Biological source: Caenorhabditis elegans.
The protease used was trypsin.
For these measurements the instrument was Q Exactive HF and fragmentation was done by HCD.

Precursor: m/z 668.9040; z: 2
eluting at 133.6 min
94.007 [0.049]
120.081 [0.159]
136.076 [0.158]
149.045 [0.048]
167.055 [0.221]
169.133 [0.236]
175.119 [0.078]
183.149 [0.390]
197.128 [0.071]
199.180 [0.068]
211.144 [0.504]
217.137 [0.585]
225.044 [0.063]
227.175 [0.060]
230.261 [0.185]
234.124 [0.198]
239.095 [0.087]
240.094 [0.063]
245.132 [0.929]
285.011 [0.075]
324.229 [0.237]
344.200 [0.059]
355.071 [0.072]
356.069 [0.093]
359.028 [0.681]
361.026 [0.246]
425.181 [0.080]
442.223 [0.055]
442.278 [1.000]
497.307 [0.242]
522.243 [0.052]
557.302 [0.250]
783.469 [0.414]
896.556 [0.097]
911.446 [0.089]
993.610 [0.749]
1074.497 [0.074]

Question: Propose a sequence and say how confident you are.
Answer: LMVPLLIDPAVR
Confidence: 0.99

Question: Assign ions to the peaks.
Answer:
internal VP-CO	169.133
y1+	175.119
internal PL-CO	183.149
internal VP	197.128
internal LL-CO	199.180
internal PL	211.144
a2+	217.137
internal LL	227.175
b2+	245.132
internal PLL	324.229
b3+	344.200
y4+	442.278
y9++	497.307
y5+	557.302
y7+	783.469
y8+	896.556
y9+	993.610

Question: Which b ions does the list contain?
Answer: b2 and b3.

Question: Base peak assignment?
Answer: m/z 442.278 represents y4+, namely the last 4 residues (PAVR), charge 1+.